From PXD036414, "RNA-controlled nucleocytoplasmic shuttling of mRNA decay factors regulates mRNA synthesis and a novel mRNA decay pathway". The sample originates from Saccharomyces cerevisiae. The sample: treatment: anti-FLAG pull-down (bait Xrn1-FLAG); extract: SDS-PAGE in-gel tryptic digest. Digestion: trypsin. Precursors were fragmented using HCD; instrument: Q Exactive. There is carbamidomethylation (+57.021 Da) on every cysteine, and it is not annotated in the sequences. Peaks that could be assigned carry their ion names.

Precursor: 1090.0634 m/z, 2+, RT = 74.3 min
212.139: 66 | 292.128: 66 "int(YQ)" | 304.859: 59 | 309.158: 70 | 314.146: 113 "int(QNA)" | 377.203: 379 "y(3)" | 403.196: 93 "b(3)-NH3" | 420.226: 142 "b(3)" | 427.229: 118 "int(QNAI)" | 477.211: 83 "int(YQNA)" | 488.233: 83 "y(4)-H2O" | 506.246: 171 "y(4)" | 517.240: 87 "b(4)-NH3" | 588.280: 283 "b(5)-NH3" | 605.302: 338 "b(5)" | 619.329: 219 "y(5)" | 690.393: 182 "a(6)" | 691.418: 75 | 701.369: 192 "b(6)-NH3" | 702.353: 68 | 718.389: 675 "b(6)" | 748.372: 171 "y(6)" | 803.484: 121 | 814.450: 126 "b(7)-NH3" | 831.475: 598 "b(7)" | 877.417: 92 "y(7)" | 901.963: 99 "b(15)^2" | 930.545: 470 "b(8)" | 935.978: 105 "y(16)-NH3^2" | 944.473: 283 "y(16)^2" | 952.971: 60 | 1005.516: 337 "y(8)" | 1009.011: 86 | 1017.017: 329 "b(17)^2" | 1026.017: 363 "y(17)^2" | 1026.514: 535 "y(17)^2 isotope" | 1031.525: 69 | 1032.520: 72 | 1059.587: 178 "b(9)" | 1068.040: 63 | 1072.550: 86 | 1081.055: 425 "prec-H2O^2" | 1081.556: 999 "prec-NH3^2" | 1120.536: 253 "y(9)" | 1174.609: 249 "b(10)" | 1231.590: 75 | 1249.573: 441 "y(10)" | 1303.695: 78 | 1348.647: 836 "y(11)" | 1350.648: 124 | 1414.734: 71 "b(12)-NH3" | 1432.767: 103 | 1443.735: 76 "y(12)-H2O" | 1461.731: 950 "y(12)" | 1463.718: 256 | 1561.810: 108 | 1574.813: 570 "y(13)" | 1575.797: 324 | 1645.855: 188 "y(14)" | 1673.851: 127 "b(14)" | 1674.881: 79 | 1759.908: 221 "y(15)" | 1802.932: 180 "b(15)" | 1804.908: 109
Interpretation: KYQNAIIVEDKEELETEK
Conf.: 0.99
PTMs: none | Elemental formula: C95H155N23O35 | Calculated monoisotopic mass: 2178.1056 Da | Explained intensity: 85% | Bond coverage: 16 of 17 | Source protein: 5'-3' exoribonuclease 1 (XRN1, P22147) | Taxon: Saccharomyces cerevisiae | Neutral mass: 2178.112 Da | Order not shown by the fragments: T16-E17